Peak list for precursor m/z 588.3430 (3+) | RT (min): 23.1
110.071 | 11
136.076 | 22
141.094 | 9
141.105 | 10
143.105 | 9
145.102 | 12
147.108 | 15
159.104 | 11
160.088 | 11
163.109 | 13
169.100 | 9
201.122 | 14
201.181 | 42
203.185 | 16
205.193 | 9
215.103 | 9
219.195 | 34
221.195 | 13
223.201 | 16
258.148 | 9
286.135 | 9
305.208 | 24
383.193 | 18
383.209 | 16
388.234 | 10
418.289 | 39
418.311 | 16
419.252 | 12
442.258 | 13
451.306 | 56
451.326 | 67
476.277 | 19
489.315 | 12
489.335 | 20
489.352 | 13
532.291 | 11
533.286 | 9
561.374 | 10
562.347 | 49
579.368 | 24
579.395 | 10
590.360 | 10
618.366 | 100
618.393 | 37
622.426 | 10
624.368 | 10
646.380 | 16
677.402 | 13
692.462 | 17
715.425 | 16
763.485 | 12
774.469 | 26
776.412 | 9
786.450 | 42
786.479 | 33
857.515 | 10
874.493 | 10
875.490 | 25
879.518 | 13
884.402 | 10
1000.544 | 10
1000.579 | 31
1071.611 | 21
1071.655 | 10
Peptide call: [+304.2054]-IAEPAVDALQK[+304.2054]
Est. probability: 50%
Could also be: [+304.2054]-IAEPAVDAIQK[+304.2054] - 50%
Neutral mass: 1762.007 Da
Peak annotations for the first candidate: int AVD at 286.14; cleaved tag at 305.21; int PAVD at 383.19; b1 at 418.29; y1 at 451.33; y6++ at 489.32; b2 at 489.34; y2-H2O at 561.37; y2-NH3 at 562.35; y2 at 579.37; a3 at 590.36; b3 at 618.37; y3 at 692.46; b4 at 715.43; y4 at 763.49; b5 at 786.48; b7 at 1000.58; b8 at 1071.61

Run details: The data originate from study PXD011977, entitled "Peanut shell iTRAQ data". The analysed material came from Arachis hypogaea. Experimental condition: run type: fraction series; material: shell; extract: high-pH reversed-phase peptide fraction; itraq channels: mixed treatment conditions. Peptides were generated by digestion with trypsin. Instrument: TripleTOF 5600.